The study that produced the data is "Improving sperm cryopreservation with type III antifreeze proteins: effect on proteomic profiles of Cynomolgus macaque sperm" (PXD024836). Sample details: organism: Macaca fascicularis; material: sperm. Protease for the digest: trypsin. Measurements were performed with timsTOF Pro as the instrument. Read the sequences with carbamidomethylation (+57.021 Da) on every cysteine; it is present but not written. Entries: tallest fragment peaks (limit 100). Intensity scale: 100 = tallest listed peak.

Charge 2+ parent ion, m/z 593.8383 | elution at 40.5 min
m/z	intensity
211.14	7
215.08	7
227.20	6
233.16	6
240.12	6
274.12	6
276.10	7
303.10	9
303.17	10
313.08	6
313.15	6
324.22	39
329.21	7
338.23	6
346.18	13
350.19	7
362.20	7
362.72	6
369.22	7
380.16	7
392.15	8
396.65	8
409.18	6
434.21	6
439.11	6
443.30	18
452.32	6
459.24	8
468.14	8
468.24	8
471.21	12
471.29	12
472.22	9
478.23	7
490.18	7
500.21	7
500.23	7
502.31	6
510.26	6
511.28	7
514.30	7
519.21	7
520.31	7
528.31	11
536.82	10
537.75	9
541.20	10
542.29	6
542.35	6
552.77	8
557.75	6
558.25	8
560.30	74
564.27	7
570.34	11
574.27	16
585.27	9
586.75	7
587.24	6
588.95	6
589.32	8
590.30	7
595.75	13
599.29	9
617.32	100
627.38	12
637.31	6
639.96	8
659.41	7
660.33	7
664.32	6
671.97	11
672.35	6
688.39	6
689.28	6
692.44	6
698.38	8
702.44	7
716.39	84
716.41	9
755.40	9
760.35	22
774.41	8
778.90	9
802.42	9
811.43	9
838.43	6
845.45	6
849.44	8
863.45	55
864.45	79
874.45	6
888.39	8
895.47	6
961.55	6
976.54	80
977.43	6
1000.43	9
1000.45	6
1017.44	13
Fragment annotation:
y4 362.20
y6 560.30
y7 617.32
y8 716.39
y9 863.45
y10 976.54
b2 211.14
b3 324.22
b4 471.29
b6 627.38
y6-18 542.29
y8-18 698.38
y8-17^2 350.19
y9-18 845.45
a4 443.30
internal GPTG 313.15
Suggested sequence: PILFVGPTGTGK
Confidence: 0.50
Alternative assignments: PLLFVGPTGTGK (0.50)
Precursor neutral mass: 1185.662 Da